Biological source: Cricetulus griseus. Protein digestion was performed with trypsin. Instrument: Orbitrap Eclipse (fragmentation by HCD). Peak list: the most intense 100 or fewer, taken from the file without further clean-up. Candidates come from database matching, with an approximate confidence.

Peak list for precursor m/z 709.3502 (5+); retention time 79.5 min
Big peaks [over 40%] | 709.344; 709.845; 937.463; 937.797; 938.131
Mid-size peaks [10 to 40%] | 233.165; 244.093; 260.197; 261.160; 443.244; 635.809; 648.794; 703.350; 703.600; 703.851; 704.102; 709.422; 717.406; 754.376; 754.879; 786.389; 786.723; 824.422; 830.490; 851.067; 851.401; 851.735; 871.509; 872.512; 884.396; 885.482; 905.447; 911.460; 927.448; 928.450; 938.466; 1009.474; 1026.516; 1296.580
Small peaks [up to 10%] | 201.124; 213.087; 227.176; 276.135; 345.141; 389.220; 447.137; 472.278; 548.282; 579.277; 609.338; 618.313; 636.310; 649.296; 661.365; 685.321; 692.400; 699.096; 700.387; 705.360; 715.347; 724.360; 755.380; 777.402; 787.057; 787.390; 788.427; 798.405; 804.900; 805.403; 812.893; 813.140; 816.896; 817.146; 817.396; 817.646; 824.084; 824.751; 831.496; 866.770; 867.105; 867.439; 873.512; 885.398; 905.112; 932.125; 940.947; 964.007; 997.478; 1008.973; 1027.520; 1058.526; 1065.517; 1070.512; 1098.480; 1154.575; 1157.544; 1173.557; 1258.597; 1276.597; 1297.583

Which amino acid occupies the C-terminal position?
K (lysine).

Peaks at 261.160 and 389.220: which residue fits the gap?
Between the peaks lies a gap of 128.060, matching glutamine (Q), for which the residue mass is 128.059.

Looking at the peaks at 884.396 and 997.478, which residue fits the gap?
The gap is 113.082, which matches leucine or isoleucine (L/I), residue mass 113.084.

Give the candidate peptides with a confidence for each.
LFQDAGTPDGALNIIHGQHEAVNFIC[Carbamidomethyl]DHPDIK
Confidence in the match: 0.99
Other possibilities: none found

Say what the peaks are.
233.165 a(2)
244.093 internal-DAG
260.197 y(2)
261.160 b(2)
345.141 internal-DAGT
389.220 b(3)
472.278 y(4)
609.338 y(5)
715.347 b(7)-H2O
724.360 y(6)
786.389 y(20)^3
786.723 y(20)^3 13C
787.057 y(20)^3 13C2
787.390 y(20)^3 13C3
824.084 y(21)^3
824.422 y(21)^3 13C
824.751 y(21)^3 13C2
866.770 y(23)^3
867.105 y(23)^3 13C
867.439 y(23)^3 13C2
884.396 y(7)
885.398 y(7) 13C
905.112 y(24)^3
905.447 y(24)^3 13C
937.463 y(25)^3
937.797 y(25)^3 13C
938.131 y(25)^3 13C2
938.466 y(25)^3 13C3
997.478 y(8)
1008.973 y(17)^2
1009.474 y(17)^2 13C
1065.517 y(18)^2
1258.597 y(10)
Probable second peptide in the scan: QLHPQLLPTDDYLDC[Carbamidomethyl]LGK/3 at m/z 709.36, with y(6) 705.360, b(6) 717.406, b(7) 830.490, y(9) 1098.480, y(11) 1296.580